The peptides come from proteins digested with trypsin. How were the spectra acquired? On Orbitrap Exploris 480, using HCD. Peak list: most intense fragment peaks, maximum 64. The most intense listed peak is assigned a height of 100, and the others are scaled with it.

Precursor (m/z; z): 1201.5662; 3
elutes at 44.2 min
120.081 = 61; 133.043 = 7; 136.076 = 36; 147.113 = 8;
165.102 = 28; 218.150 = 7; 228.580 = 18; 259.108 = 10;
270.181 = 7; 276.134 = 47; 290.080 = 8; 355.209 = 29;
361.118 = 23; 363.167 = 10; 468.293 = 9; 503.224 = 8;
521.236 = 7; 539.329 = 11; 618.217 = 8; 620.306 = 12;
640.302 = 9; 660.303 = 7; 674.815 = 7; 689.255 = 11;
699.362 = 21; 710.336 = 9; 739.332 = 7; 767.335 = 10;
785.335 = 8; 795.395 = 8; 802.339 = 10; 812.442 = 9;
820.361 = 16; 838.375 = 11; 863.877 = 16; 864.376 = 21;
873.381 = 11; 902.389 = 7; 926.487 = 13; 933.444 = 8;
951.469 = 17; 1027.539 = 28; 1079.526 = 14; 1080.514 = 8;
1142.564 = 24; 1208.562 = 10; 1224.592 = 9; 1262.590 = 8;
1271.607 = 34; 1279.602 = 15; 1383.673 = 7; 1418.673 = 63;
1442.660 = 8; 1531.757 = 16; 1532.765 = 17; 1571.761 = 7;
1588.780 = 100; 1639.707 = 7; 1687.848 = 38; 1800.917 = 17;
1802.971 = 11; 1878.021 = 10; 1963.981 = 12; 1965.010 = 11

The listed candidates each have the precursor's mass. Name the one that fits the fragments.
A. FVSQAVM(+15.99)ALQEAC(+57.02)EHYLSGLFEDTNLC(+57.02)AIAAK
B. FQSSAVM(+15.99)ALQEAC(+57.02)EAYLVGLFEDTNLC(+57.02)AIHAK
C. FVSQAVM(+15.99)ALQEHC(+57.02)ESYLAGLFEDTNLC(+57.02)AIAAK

Chosen: B (FQSSAVM(+15.99)ALQEAC(+57.02)EAYLVGLFEDTNLC(+57.02)AIHAK). Ion matches (b and y): 2 for A, 29 for B and 2 for C.

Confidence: confident, 99%
Ions assigned: {"147.113": "y1", "218.150": "y2", "355.209": "y3", "468.293": "y4", "539.329": "y5", "699.362": "y6", "812.442": "y7", "926.487": "y8", "1027.539": "y9", "1142.564": "y10", "1271.607": "y11", "1418.673": "y12", "1531.757": "y13", "1588.780": "y14", "1687.848": "y15", "1800.917": "y16", "1963.981": "y17", "1262.590": "y22++", "276.134": "b2", "363.167": "b3", "521.236": "b5", "620.306": "b6", "767.335": "b7", "838.375": "b8", "951.469": "b9", "1079.526": "b10", "1208.562": "b11", "1279.602": "b12", "1639.707": "b15", "1571.761": "y14-NH3", "259.108": "b2-NH3", "503.224": "b5-H2O", "820.361": "b8-H2O", "933.444": "b9-H2O", "270.181": "internal LVG", "290.080": "internal C(+57.02)E", "361.118": "internal EAC(+57.02)", "120.081": "imm. F", "133.043": "imm. C(cam)", "136.076": "imm. Y", "1532.765": "y13 M+1"}